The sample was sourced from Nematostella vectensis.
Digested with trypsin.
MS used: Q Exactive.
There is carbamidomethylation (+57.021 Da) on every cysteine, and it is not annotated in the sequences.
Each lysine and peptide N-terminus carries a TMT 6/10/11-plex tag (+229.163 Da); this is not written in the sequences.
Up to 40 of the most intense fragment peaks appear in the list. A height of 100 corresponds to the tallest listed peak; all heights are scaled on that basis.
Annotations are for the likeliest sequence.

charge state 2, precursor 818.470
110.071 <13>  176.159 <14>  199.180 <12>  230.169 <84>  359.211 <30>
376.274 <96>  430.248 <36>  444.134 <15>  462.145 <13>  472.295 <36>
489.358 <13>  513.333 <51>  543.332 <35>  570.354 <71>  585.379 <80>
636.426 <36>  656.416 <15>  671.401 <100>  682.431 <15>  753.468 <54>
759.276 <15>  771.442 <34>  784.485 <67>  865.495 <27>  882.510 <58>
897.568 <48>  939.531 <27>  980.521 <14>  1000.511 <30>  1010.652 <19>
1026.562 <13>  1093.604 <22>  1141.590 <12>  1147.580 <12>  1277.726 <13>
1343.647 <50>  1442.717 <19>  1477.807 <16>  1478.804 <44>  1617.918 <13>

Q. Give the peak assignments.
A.
- 230.169: tag ion
- 359.211: b1
- 376.274: y1
- 430.248: b2
- 489.358: y2
- 543.332: b3
- 636.426: y3
- 656.416: b4
- 771.442: b5
- 865.495: y5
- 980.521: y6
- 1000.511: b7
- 1093.604: y7
- 1147.580: b8
- 1277.726: y9

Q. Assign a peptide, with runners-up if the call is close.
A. EAILDNDFLK [99%]

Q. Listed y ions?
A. y1, y2, y3, y5, y6, y7 and y9.

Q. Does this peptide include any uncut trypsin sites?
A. The peptide contains none.

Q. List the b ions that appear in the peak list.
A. b1, b2, b3, b4, b5, b7 and b8.

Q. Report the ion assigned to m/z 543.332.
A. m/z: 543.332 | Ion: b3 | Description: the first 3 residues (EAI), charge 1+